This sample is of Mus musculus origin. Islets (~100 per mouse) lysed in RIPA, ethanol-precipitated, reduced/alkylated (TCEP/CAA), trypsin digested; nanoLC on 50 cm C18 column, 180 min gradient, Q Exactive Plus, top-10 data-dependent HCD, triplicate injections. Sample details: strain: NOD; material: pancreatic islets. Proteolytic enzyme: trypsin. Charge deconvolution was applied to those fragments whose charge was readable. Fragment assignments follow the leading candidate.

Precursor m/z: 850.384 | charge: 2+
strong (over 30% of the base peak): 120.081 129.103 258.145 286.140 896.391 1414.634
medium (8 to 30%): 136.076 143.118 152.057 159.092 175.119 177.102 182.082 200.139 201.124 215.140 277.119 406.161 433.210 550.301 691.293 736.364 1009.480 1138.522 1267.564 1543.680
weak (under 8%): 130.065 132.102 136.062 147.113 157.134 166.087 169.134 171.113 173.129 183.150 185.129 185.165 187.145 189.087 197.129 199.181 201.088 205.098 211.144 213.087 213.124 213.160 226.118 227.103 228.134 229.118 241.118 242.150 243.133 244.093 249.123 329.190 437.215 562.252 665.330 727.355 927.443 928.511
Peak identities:
175.119	y1 +R
437.215	y3 +FD
550.301	y4 +L
665.330	y5 +D
736.364	y6 +A
896.391	y7 +C(cam)
1009.480	y8 +L
1138.522	y9 +E
1267.564	y10 +E
1414.634	y11 +F
1543.680	y12 +E
286.140	b2 +(cam)-VE
433.210	b3 +F
562.252	b4 +E
691.293	b5 +E
129.103	a1
258.145	a2
201.124	int(DL-CO)
215.140	int(EL-CO)
229.118	int(DL)
243.133	int(EL)
249.123	int(EF-CO)
277.119	int(EF)
406.161	int(EFE)
120.081	imm. F
Matches:
- (cam)-VEFEELC(cam)ADLFDR: 0.80
Measured neutral mass: 1698.753 Da